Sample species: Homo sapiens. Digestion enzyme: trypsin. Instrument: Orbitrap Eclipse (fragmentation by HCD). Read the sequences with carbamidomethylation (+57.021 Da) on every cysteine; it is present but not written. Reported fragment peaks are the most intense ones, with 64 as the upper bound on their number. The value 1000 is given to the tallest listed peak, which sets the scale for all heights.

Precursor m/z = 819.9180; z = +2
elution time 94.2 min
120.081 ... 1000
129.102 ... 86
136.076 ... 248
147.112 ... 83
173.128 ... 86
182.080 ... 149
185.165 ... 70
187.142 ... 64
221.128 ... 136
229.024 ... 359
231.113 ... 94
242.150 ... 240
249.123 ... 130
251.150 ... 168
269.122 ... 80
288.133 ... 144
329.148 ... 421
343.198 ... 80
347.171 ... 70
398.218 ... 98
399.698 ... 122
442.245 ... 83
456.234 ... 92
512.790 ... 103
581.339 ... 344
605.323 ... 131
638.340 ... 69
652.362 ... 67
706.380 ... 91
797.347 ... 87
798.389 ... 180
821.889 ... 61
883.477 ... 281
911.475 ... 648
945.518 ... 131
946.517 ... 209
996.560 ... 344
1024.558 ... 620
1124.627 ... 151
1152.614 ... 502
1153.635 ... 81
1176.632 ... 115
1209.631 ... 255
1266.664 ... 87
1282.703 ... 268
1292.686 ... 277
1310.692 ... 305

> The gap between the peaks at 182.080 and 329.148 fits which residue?
Peak-to-peak difference 147.068; matches phenylalanine (F), residue mass 147.068.

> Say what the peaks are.
imm. F 120.081, b8 911.475, b9 1024.558, b10 1152.614, y2 329.148, a9 996.560, b5 581.339, b12 1310.692, a8 883.477, b11 1209.631, imm. Y 136.076, int. LQ 242.150, b7 798.389, a10 1124.627, y1 182.080, int. TF-CO 221.128, b11++ 605.323, int. TF 249.123, b7++ 399.698, int. TF-H2O 231.113

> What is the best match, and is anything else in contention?
1. VRLPDGCLLQGTFY - 0.99

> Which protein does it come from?
UBX domain-containing protein 6 (UBXN6, Q9BZV1), residues 341 to 354.

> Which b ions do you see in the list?
b5, b7, b8, b9, b10, b11 and b12.

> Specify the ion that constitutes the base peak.
m/z 120.081: imm. F, the immonium ion of phenylalanine.